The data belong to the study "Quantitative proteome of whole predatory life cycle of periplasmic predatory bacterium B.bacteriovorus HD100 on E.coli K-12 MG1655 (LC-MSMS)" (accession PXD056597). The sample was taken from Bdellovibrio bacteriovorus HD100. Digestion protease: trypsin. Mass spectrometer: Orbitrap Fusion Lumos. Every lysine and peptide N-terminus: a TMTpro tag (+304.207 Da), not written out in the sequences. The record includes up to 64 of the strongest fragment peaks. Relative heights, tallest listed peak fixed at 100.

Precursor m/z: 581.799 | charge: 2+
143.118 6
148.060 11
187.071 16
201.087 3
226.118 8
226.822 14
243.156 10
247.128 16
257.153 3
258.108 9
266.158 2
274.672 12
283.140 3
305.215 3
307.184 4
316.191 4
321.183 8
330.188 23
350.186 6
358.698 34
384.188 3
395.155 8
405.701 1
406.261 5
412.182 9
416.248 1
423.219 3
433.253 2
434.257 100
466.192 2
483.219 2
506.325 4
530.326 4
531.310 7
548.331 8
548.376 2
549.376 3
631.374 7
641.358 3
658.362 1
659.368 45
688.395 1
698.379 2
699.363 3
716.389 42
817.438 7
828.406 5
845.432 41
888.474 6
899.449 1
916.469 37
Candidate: EPQGEAVE, 99%
PTMs: only the fixed ones
Formula: C43[13C]7H80N10[15N]2O19
Theoretical neutral mass: 1161.5838 Da
Bond coverage: 7 of 7
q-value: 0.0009
Protein: Cytochrome-c oxidase fixP chain (fixP, Q6MK03)
Location: 178-185
Observed mass: 1161.583 Da
Order taken from the database: none
Identified fragments: y1 = 148.060 | y2 = 247.128 | b1 = 434.257 | b2 = 531.310 | b3 = 659.368 | b4 = 716.389 | b5 = 845.432 | b6 = 916.469 | b3-H2O = 641.358 | b4-H2O = 698.379 | b4-NH3 = 699.363 | b5-NH3 = 828.406 | b6-NH3 = 899.449 | a1 = 406.261 | a3 = 631.374 | a4 = 688.395 | a5 = 817.438 | a6 = 888.474 | GE internal = 187.071 | EA internal = 201.087 | PQ internal = 226.118 | GEA internal = 258.108 | PQG internal = 283.140 | PQGE internal = 412.182 | PQGEA internal = 483.219 | intact tag = 305.215